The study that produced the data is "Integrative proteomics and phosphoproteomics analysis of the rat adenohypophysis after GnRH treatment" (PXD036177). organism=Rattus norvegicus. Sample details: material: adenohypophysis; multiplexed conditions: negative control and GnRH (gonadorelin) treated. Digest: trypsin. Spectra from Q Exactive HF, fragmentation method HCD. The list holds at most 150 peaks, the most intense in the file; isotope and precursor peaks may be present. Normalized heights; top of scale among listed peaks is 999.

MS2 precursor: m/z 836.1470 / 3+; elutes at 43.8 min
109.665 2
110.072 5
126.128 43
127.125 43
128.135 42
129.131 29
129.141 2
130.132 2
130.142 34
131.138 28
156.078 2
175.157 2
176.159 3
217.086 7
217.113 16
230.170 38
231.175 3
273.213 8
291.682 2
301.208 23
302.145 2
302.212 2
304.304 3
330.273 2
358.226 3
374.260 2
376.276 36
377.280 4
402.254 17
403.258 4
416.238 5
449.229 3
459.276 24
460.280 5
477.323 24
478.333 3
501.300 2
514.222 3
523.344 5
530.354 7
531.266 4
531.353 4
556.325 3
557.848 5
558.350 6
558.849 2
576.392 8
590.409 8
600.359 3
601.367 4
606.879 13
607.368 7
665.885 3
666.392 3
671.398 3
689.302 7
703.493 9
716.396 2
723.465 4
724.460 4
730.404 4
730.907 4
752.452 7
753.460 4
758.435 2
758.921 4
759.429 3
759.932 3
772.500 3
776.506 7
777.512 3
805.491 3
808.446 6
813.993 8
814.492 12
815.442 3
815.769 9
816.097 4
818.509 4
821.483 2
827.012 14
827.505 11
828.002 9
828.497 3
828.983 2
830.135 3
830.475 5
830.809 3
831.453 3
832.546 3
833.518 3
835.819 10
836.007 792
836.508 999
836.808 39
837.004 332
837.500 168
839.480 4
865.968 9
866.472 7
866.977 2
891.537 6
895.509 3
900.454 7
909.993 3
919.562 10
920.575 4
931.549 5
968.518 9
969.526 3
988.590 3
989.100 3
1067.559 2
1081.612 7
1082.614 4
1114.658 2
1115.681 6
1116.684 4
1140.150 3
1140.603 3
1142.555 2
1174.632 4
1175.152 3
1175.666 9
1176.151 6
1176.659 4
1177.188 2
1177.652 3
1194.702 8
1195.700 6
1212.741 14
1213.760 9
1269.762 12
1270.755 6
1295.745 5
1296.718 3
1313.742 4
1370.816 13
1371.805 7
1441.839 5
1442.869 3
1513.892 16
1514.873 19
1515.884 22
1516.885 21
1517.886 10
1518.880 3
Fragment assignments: reporter = 126.128, reporter = 127.125, reporter = 128.135, reporter = 129.131, reporter = 129.141, reporter = 130.132, reporter = 130.142, reporter = 131.138, tag ion = 230.170, tag ion+i = 231.175, a1 = 273.213, b1 = 301.208, b1+i = 302.212, y1 = 376.276, y1+i = 377.280, b2 = 416.238, b5(2+) = 501.300, b3 = 531.266, b6(2+) = 557.848, b6(2+)+i = 558.350, b6(2+)+2i = 558.849, y3 = 576.392, b7(2+) = 601.367, b8(2+) = 665.885, b8(2+)+i = 666.392, b9(2+) = 730.404, b9(2+)+i = 730.907, b10(2+) = 758.921, b10(2+)+i = 759.429, b10(2+)+2i = 759.932, y5 = 776.506, y5+i = 777.512, b11(2+) = 808.446, parent-H2O(3+) = 830.135, parent-H2O(3+)+i = 830.475, parent-H2O(3+)+2i = 830.809, b12(2+) = 865.968, b12(2+)+i = 866.472, b12(2+)+2i = 866.977, y6 = 891.537, y14(2+) = 988.590, y14(2+)+i = 989.100, b8-NH3 = 1313.742
Sequences that fit:
1) (+229.16)-ADDK(+229.16)LISEEGVDSLTVK(+229.16), 0.95
Elemental formula: C101[13C]12H191N22[15N]3O37 | Calculated monoisotopic mass: 2505.4146 Da | Bond coverage: 13 of 16 | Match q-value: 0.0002 | Protein: Mitochondrial proton/calcium exchanger protein (Letm1, Q5XIN6) | Organism: Rattus norvegicus | Precursor neutral mass: 2505.419 Da | Residues the ladder does not order: K4-L5, S13-L14, T15-V16